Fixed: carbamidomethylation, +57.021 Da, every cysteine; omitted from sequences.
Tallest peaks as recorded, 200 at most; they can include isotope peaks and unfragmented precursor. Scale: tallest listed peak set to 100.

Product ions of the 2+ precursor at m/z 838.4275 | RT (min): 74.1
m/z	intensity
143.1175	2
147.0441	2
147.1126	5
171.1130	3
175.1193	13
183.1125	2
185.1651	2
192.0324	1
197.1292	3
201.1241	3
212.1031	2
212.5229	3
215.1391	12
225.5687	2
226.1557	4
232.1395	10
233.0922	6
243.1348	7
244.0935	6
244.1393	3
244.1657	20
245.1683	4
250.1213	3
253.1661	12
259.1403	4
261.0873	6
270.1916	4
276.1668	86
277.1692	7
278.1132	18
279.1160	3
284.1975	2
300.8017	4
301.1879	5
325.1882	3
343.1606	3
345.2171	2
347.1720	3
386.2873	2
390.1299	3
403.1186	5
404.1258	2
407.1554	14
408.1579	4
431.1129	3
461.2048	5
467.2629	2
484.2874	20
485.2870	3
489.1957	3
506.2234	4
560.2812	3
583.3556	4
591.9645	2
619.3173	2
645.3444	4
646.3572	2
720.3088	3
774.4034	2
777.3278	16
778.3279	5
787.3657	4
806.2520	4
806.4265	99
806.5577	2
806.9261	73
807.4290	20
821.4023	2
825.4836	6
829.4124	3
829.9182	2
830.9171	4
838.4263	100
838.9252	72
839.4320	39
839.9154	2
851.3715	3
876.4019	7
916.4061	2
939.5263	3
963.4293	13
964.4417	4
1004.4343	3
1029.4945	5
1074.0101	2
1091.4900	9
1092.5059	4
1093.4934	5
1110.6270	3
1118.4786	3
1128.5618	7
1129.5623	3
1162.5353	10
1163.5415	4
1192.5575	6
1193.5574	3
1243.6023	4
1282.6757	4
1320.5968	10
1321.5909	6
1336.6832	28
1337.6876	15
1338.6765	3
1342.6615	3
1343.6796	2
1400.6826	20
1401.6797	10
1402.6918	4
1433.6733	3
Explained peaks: 175.12 y1 +R, 276.17 y2 +T, 851.37 y7, 1093.49 y9 +LE, 1192.56 y10 +V, 270.19 b2 +IR, 484.29 b4 +VD, 583.36 b5 +V, 825.48 b7 +LE, 939.53 b8 +N, 1400.68 b12, 259.14 y2-NH3, 787.37 y7-CH4SO, 916.41 y8-CH4SO, 1029.49 y9-CH4SO, 1128.56 y10-CH4SO, 1342.66 y12-CH4SO, 253.17 b2-NH3, 467.26 b4-NH3, 1336.68 b12-CH4SO, 806.43 precursor-CH4SO 2+, 829.41 precursor-H2O 2+, 838.43 precursor 2+, 277.17 y2 iso1, 485.29 b4 iso1, 806.93 precursor-CH4SO 2+ iso1, 807.43 precursor-CH4SO 2+ iso2, 829.92 precursor-H2O 2+ iso1, 838.93 precursor 2+ iso1, 839.43 precursor 2+ iso2, 1129.56 y10-CH4SO iso1, 1193.56 y10 iso1, 1337.69 b12-CH4SO iso1, 1401.68 b12 iso1, 1402.69 b12 iso2
Peptide candidates: {"IRVDVLENQAM[Oxidation]DTR": "very strong, 99%"}
Calculated mass: 1674.8359 Da
Explained intensity: 67%
Cleavages seen: 7 of 13
Likely co-fragmented peptide: EILGTAQSVGCNVDGR (2+), giving 232.14 y2, 243.13 b2, 560.28 y5, 720.31 y6, 777.33 y7, 876.40 y8, 963.43 y9, 1091.49 y10, 1320.60 y13, 1433.67 y14

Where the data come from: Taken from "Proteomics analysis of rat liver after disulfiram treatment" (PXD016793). The sample was sourced from Rattus norvegicus. Conditions of this sample: strain: Sprague-Dawley; material: liver; treatment: disulfiram; dose: 100 mg/kg body weight; medium: standard diet; time: 12 weeks. Digestion of the proteins employed trypsin. Fragmentation by HCD; spectra measured on Q Exactive.